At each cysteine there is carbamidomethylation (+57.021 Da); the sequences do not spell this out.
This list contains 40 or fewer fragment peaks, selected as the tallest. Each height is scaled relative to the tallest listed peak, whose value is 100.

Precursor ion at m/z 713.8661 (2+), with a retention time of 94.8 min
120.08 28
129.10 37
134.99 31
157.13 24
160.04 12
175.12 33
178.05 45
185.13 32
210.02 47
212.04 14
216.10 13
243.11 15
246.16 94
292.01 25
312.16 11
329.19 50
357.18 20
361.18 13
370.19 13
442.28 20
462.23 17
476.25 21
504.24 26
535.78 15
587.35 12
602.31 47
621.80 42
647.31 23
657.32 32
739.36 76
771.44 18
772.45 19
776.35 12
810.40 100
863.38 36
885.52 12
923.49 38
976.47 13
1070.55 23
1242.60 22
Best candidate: LAGDFIAHCLPGR - secure, 99%
Mods: only the fixed ones
Formula: C63H99N19O17S
Calculated mass: 1425.7187 Da
Precursor error: -0.7 ppm
Matched intensity: 57%
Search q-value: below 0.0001
Protein match: Aromatic-amino-acid aminotransferase (phhC, P43336)
Location: 111-123
Organism: Pseudomonas aeruginosa
Neutral mass: 1425.718 Da
Order taken from the database: G3-D4, P11-G12
Peak annotations: 120.08 -> immonium F | 157.13 -> a2 | 175.12 -> y1 | 185.13 -> b2 | 312.16 -> y3-NH3 | 329.19 -> y3 | 357.18 -> b4 | 370.19 -> y6²⁺ | 442.28 -> y4 | 476.25 -> a5 | 504.24 -> b5 | 535.78 -> y9²⁺ | 602.31 -> y5 | 621.80 -> y11²⁺ | 657.32 -> y12²⁺ | 739.36 -> y6 | 810.40 -> y7 | 923.49 -> y8 | 1070.55 -> y9 | 1242.60 -> y11

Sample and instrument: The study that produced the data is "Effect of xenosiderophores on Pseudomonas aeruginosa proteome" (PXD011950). Source organism: Pseudomonas aeruginosa PAO1. The sample: strain: PAO1; material: cell lysate; medium: iron-starvation medium. The digest was prepared with trypsin. Instrument = Q Exactive.